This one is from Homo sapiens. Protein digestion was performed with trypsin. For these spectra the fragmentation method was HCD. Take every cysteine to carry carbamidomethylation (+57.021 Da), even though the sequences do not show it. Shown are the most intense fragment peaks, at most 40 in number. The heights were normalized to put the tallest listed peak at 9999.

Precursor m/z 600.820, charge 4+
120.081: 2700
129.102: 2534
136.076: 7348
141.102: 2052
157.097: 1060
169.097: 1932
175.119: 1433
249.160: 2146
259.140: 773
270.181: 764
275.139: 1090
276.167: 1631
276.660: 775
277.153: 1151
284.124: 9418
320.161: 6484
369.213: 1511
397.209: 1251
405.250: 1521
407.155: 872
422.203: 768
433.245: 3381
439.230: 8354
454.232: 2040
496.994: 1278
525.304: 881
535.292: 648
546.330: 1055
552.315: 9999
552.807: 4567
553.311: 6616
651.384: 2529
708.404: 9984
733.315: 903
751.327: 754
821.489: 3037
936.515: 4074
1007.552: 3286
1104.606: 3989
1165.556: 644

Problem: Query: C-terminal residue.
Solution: The residue is arginine (R).

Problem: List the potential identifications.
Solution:
  GVYIIGSSGFDSIPADLGVIYTR [confident, 99%]

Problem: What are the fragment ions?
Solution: 120.081 immonium F | 129.102 a2 | 136.076 immonium Y | 141.102 int. PA-CO | 157.097 b2 | 169.097 int. PA | 175.119 y1 | 249.160 int. YI-CO | 259.140 y2-NH3 | 270.181 int. LGV | 276.167 y2 | 276.660 y4++ | 277.153 int. YI | 284.124 int. PAD | 320.161 b3 | 369.213 int. SIPA | 397.209 int. IPAD | 405.250 a4 | 407.155 int. SGFD | 422.203 y3-NH3 | 433.245 b4 | 439.230 y3 | 454.232 int. PADLG | 535.292 y4-NH3 | 546.330 b5 | 552.315 y4 | 552.807 y10++ | 651.384 y5 | 708.404 y6 | 821.489 y7 | 936.515 y8 | 1007.552 y9 | 1104.606 y10 | 1165.556 b12-H2O

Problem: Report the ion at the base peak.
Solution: m/z 552.315 is due to y4, that is, the last 4 residues (IYTR), charge 1+.

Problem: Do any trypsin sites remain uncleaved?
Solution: None.

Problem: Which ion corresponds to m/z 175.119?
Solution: The ion at m/z 175.119 is y1, corresponding to the last residue (R), charge 1+.

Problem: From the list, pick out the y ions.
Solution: y1, y2, y3, y4, y5, y6, y7, y8, y9 and y10.